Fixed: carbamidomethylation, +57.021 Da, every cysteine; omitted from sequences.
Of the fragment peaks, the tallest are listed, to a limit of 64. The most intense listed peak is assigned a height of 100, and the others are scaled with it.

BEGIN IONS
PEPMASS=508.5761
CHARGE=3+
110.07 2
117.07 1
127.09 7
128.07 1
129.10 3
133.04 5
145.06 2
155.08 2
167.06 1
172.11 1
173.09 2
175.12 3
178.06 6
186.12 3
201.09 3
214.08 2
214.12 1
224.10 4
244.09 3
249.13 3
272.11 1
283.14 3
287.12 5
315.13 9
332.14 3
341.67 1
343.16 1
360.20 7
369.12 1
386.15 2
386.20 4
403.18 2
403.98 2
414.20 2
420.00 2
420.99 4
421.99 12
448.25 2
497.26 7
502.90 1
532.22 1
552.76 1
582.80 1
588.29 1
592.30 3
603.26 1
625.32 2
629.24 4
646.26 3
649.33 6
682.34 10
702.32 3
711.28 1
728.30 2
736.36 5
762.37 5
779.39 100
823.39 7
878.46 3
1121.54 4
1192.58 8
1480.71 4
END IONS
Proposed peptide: CK[+43.0058]AENVPGQHGQR
Estimated confidence: uncertain
Could also be: [+43.0058]-CKAENVPGQHGQR - outside chance
Protein: Small ribosomal subunit protein uS4 (rpsD, O52759); Position in protein: 32-44
Explained peaks, taking the likeliest candidate: 175.12 (y1), 360.20 (y3), 497.26 (y4), 249.13 (y4^2), 625.32 (y5), 682.34 (y6), 341.67 (y6^2), 779.39 (y7), 878.46 (y8), 1121.54 (y10), 1192.58 (y11), 332.14 (b2), 403.18 (b3), 532.22 (b4), 646.26 (b5), 762.37 (y7-17), 552.76 (y10-17^2), 588.29 (y11-17^2), 386.15 (b3-17), 629.24 (b5-17), 728.30 (b6-17), 133.04 (a1), 502.90 (p-17^3), 127.09 (internal PG-28), 155.08 (internal PG), 173.09 (internal AE-28), 186.12 (internal NV-28), 201.09 (internal AE), 214.12 (internal NV), 244.09 (internal EN), 283.14 (internal PGQ), 343.16 (internal ENV), 414.20 (internal AENV), 110.07 (imm H)

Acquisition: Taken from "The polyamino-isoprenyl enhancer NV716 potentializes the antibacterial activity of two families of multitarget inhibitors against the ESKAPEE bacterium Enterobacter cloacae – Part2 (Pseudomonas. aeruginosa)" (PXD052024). Material from Pseudomonas aeruginosa BWHPSA046 was analysed. Conditions of this sample: strain: PAO1; material: total cell lysate; extract: streptavidin enrichment of desthiobiotin-clicked proteins. Cleavage enzyme: trypsin. MS/MS acquired on Q Exactive Plus. Multiply charged fragments may be listed at their singly charged m/z, since the data were charge-deconvoluted.